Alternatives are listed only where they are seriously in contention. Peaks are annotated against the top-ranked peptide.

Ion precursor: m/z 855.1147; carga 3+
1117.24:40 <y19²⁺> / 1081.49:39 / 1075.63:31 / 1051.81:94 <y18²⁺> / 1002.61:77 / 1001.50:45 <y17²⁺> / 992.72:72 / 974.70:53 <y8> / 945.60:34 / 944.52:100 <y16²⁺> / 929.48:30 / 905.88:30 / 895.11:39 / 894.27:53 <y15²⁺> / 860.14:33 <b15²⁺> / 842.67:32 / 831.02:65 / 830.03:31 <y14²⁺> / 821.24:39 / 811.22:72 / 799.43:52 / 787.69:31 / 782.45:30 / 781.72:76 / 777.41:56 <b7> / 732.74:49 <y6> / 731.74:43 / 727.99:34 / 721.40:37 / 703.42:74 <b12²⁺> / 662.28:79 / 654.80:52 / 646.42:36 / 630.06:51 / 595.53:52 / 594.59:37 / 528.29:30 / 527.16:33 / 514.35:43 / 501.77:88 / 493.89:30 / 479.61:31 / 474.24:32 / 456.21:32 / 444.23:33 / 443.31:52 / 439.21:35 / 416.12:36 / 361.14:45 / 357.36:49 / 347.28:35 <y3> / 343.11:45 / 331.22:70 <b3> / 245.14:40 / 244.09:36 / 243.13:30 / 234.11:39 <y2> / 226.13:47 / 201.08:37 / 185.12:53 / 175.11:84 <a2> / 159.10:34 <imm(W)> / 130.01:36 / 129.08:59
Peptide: MAQMTITKQEKDIAELQAWLSK (very strong)
PTMs: none
Chemical formula: C112H187N29O35S2
Monoisotopic mass: 2562.3186 Da
Backbone bonds with an ion: 12 of 21
Protein: DUF305 domain-containing protein (HKX05_16210, A0A7Y7QZ88)
Precursor neutral mass: 2562.322 Da

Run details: The study covers Rhizobium sp. Leaf68 and Sphingomonas sp. Leaf257. Enzymatic digestion was performed using trypsin. Acquisition details: instrument Orbitrap Fusion, fragmentation HCD. Low-resolution MS/MS; allow 0.5 m/z on fragment masses.